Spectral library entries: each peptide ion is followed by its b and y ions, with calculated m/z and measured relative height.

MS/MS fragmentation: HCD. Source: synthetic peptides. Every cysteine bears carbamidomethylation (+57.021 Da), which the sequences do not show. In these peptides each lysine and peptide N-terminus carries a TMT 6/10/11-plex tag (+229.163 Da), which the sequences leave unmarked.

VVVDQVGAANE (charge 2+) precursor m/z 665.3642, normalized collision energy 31
148.060/16 <y1>; 262.103/51 <y2>; 329.239/11 <b1>; 333.140/13 <y3>; 428.307/18 <b2>; 461.199/5 <y5>;
527.375/25 <b3>; 642.402/36 <b4>; 770.461/100 <b5>; 869.529/43 <b6>; 926.551/30 <b7>; 997.588/35 <b8>;
1068.625/22 <b9>

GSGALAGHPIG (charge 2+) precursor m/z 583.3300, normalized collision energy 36
189.123/8 <y2>; 286.176/62 <y3>; 374.224/2 <b2>; 423.235/2 <y4>; 431.245/2 <b3>; 440.238/2 <y10^2>;
440.746/42 <b8^2>; 480.257/2 <y5>; 489.272/9 <b9^2>; 502.282/18 <b4>; 545.814/6 <b10^2>; 615.366/24 <b5>;
686.403/31 <b6>; 743.425/100 <b7>; 880.484/27 <b8>

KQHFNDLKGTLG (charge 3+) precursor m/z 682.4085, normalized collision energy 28
189.123/2 <y2>; 294.218/8 <b1^2>; 358.247/17 <b2^2>; 426.776/67 <b3^2>; 500.311/47 <b4^2>; 557.332/28 <b5^2>;
587.428/8 <b1>; 597.340/4 <y9^2>; 614.846/100 <b6^2>; 665.869/9 <y10^2>; 671.388/19 <b7^2>; 704.450/14 <y5>;
715.487/6 <b2>; 817.534/33 <y6>; 850.017/2 <b8^2>; 852.546/3 <b3>; 932.561/8 <y7>; 1046.604/16 <y8>;
1193.673/10 <y9>; 1228.684/3 <b6>

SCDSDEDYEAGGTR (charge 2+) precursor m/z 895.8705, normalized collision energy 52
175.119/100 <y1>; 276.167/10 <y2>; 317.202/50 <b1>; 333.188/12 <y3>; 390.210/16 <y4>; 461.247/46 <y5>;
477.233/23 <b2>; 590.289/6 <y6>; 592.260/62 <b3>; 679.292/12 <b4>; 753.353/23 <y7>; 794.319/45 <b5>;
868.380/2 <y8>; 923.361/8 <b6>; 997.422/4 <y9>; 1038.388/24 <b7>

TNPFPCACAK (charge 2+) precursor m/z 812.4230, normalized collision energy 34
331.218/48 <b1>; 376.276/31 <y1>; 419.709/1 <y5^2>; 445.261/100 <b2>; 447.313/20 <y2>; 468.236/23 <y6^2>;
541.770/4 <y7^2>; 542.314/18 <b3>; 590.296/4 <y8^2>; 607.344/21 <y3>; 647.318/3 <y9^2>; 678.381/16 <y4>;
689.382/54 <b4>; 786.435/1 <b5>; 838.411/9 <y5>; 935.464/96 <y6>; 946.465/4 <b6>; 1017.503/3 <b7>;
1082.532/8 <y7>; 1177.533/3 <b8>; 1179.585/31 <y8>; 1248.570/2 <b9>; 1293.628/6 <y9>